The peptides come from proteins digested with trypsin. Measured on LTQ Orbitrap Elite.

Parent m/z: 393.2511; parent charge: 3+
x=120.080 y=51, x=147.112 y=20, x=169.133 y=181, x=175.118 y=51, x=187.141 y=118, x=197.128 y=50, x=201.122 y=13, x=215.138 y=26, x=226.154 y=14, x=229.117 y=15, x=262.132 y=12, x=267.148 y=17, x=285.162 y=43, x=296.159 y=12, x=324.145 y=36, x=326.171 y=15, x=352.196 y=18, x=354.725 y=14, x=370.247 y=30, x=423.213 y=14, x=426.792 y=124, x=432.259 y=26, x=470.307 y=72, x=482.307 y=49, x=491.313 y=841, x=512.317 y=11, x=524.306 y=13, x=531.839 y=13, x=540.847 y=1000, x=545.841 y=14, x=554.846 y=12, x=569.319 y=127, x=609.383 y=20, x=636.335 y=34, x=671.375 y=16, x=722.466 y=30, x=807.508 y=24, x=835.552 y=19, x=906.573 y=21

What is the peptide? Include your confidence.
PVELLRPVVR
Chance of being right: 99%

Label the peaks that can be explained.
175.12 is y1+; 470.31 is y4+; 370.25 is y6++; 426.79 is y7++; 491.31 is y8++; 540.85 is y9++; 197.13 is b2+; 326.17 is b3+; 354.73 is b6++; 609.38 is y5-NH3+; 722.47 is y6-NH3+; 835.55 is y7-NH3+; 482.31 is y8-H2O++; 531.84 is y9-H2O++; 169.13 is a2+; 201.12 is int VE-CO; 229.12 is int VE; 512.32 is int ELLR